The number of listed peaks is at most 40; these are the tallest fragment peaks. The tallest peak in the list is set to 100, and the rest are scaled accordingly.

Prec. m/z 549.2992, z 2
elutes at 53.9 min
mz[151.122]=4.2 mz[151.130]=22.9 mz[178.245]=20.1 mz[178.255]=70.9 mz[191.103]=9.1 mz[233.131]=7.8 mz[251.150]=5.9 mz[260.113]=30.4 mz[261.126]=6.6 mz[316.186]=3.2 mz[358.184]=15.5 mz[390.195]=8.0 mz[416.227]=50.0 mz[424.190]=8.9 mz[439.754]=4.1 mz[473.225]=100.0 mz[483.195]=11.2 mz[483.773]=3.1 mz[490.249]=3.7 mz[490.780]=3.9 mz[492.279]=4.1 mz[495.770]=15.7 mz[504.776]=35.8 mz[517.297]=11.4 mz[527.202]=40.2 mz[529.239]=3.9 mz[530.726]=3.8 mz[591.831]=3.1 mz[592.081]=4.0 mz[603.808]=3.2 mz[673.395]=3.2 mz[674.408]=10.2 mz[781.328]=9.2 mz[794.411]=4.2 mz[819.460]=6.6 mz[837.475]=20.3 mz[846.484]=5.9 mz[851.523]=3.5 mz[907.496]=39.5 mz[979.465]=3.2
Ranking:
- M(+15.99)LYEKLLTA: 99%
Theoretical neutral mass: 1096.5838 Da
Precursor error: +0.0 ppm
Matched intensity: 28%
Bond coverage: 5 of 8
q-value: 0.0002
Neutral mass: 1096.584 Da
Stretches of unproven order: M1-L2, E4-L6
Assigned peaks: y2 191.103; y6 674.408; y7 837.475; b2 261.126; b3 424.190; b6 794.411; b7 907.496; b8^2 504.776; y7-H2O 819.460; b8-H2O^2 495.770; a2 233.131; precursor-CH4SO^2 517.297

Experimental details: The sample was obtained from Homo sapiens. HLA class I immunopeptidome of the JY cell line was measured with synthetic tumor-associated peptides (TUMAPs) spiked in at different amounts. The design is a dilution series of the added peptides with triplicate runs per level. The peptides were not produced by a protease digestion step. Fragmentation used: CID.